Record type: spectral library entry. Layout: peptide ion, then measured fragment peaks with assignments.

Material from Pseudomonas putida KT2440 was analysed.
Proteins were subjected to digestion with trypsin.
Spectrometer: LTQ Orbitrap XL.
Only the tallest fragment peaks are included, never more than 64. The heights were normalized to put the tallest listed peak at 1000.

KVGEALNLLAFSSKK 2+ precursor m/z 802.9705
129.10   1000 (y1-H2O)
210.03   316
1377.77   308 (y13)
237.12   288
794.47   227 (parent-NH3 2+)
393.17   206 (int. AFSS)
147.11   146 (y1)
970.47   137
1007.60   123 (y9)
1191.70   116 (y11)
265.12   114
969.46   113
449.27   108 (y4)
793.97   104 (parent-H2O 2+)
738.93   85 (y14 2+)
596.34   83 (y5)
1476.84   78 (y14)
667.37   77 (y6)
780.46   73 (y7)
1120.69   69 (y10)
242.00   65
1211.62   36
1081.52   32
1098.55   31
120.08   31 (Imm-F)
586.32   31
Estimated probability: 0.99